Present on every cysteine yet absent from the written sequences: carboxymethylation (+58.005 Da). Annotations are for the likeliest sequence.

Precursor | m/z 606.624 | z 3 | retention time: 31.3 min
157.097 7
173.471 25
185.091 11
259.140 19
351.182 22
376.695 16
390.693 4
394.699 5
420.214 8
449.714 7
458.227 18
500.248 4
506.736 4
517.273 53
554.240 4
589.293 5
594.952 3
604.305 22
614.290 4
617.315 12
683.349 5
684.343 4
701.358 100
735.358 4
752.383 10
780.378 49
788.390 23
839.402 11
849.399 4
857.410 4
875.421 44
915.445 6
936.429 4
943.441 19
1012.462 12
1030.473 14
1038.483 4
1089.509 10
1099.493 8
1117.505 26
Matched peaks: y(5) 517.27 | y(5)^2 259.14 | y(6) +S 604.31 | y(7) +P 701.36 | y(7)^2 351.18 | y(8) +S 788.39 | y(8)^2 394.70 | y(9) +S 875.42 | y(10) +Y 1038.48 | b(6) 617.32 | b(7) +Y 780.38 | b(7)^2 390.69 | b(8) +Y 943.44 | b(9) +S 1030.47 | b(10) +S 1117.51 | y(5)-NH3 500.25 | y(7)-H2O 683.35 | y(9)-H2O 857.41 | b(9)-H2O 1012.46 | b(9)-H2O^2 506.74 | b(10)-H2O 1099.49 | a(7) 752.38 | a(8) 915.45 | a(10) 1089.51 | int SP-CO 157.10 | int SP 185.09
Matches:
1) AGFRANYYSSPSPGSTR: 99%
Elemental formula: C79H116N24O26
Explained intensity: 81%
Cleavages seen: 7 of 16
Residues whose order the peaks leave open: A1-N6, P13-R17

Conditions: The material is from Sus scrofa. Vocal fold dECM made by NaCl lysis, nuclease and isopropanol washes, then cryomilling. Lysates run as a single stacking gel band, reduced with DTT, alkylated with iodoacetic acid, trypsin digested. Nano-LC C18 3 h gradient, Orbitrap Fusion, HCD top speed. Experimental condition: material: vocal fold; treatment: decellularized. Enzyme: trypsin. Mass spectrometer used: Orbitrap Fusion.